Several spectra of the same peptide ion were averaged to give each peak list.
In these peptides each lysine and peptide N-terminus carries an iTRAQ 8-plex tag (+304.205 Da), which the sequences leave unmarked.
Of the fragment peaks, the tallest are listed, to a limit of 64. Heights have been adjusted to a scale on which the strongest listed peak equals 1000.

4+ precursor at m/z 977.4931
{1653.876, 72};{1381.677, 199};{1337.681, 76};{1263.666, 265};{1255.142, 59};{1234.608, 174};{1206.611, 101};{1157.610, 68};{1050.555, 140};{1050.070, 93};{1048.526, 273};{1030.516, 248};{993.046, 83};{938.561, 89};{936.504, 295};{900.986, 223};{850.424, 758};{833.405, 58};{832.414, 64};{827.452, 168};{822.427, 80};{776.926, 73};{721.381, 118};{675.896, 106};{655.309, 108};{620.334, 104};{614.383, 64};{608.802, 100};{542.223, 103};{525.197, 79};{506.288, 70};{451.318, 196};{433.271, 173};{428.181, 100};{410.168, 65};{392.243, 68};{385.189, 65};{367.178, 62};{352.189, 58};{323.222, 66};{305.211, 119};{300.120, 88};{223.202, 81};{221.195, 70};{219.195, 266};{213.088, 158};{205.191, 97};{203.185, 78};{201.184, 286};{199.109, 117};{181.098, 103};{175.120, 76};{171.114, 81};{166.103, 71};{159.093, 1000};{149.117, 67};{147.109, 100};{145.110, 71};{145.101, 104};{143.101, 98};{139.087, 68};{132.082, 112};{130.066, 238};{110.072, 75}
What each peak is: 159.093 = imm W, 171.114 = int PT-CO, 181.098 = int PT-H2O, 199.109 = int PT, 213.088 = int PD, 300.120 = int PDS, 305.211 = intact tag, 367.178 = int PTW-H2O, 385.189 = int PTW, 392.243 = b1, 428.181 = int PDSQ, 451.318 = y1, 506.288 = b2, 542.223 = int PDSQN, 614.383 = y2, 620.334 = b3, 655.309 = int PDSQNL, 675.896 = y9++, 721.381 = b4, 776.926 = y11++, 822.427 = a5, 827.452 = y12++, 832.414 = b5-H2O, 833.405 = b5-NH3, 850.424 = b5, 900.986 = y13++, 936.504 = y14++, 938.561 = y5, 993.046 = y15++, 1030.516 = b7-H2O, 1048.526 = b7, 1050.070 = y16++, 1050.555 = y16++ M+1, 1157.610 = y18++, 1206.611 = y19-NH3++, 1234.608 = b8, 1255.142 = y20-NH3++, 1381.677 = b9
Plausible peptides: {"SNNTEPTWFPDSQNLAFTSDQAGRPQVYK": 0.99}
Theoretical neutral mass: 3905.9434 Da
Cleavages seen: 19 of 28
Protein's organism: Escherichia coli

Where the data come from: Sample source (organism): Escherichia coli. Peptide fragmentation: HCD.